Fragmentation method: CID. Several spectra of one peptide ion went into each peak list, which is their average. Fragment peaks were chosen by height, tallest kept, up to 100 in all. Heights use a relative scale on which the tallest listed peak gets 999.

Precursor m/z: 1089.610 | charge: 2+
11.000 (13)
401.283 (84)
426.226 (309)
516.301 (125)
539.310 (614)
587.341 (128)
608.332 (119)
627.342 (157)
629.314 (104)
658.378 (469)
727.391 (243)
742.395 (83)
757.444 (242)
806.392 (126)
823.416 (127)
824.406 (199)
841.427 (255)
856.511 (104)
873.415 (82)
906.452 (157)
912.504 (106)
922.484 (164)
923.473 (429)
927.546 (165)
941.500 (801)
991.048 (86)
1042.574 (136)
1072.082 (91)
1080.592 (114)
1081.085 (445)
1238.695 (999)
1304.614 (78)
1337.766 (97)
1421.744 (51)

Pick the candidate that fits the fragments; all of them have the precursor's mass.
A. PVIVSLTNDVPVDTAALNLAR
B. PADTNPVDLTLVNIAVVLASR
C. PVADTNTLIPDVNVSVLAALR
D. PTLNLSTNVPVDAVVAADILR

D: PTLNLSTNVPVDAVVAADILR.

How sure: confident, 99%
Assigned peaks:
- 401.283: y3+
- 426.226: b4+
- 516.301: y4+
- 539.310: b5+
- 587.341: y5+
- 608.332: b6-H2O+
- 658.378: y6+
- 727.391: b7+
- 757.444: y7+
- 823.416: b8-H2O+
- 824.406: b8-NH3+
- 841.427: b8+
- 856.511: y8+
- 922.484: b9-H2O+
- 923.473: b9-NH3+
- 927.546: y9+
- 1042.574: y10+
- 1080.592: parent-H2O++
- 1081.085: parent-NH3++
- 1238.695: y12+
- 1337.766: y13+
- 1421.744: b14+